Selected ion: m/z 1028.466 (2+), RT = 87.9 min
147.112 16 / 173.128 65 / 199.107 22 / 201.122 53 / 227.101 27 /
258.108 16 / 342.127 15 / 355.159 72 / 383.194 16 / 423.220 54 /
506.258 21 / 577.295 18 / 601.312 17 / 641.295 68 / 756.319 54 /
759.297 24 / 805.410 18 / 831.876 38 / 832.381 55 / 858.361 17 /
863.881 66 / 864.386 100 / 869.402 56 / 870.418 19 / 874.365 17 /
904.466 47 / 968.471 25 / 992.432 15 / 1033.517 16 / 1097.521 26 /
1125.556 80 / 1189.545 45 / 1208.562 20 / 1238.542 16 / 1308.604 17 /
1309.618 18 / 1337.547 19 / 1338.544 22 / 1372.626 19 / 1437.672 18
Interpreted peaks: {"y14^2+ iso1": 864.39, "int(PEQ)": 355.16, "y5": 641.30, "y14^2+": 863.88, "a2": 173.13, "y7": 869.40, "y6": 756.32, "y3": 423.22, "b2": 201.12, "y9": 1097.52, "y8": 968.47, "int(PEQM[+15.9949]QE)": 759.30, "y4-64": 506.26, "y5-64": 577.30, "y7-64": 805.41, "y11-64 iso1": 1309.62, "y11-64": 1308.60, "y9-64": 1033.52, "y1": 147.11}
Assignment: SLEPEQM[+15.9949]QEVLDAM[+15.9949]FEK - confident
Modified residues: oxidation on M7 and oxidation on M14; Elemental formula: C87H138N20O33S2; Theoretical neutral mass: 2054.9177 Da; Bonds covered: 9 of 16; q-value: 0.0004; Neutral mass: 2054.917 Da; Residues the ladder does not order: S1-L2, P4-Q8, A13-M14, F15-E16

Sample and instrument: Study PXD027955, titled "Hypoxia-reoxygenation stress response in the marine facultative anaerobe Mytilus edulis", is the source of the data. Origin (species): Mytilus edulis. Sample conditions: material: digestive gland mitochondria; extract: phosphoprotein enrichment; treatment: normoxic control. Proteins were proteolysed with trypsin. Data acquired on Q Exactive.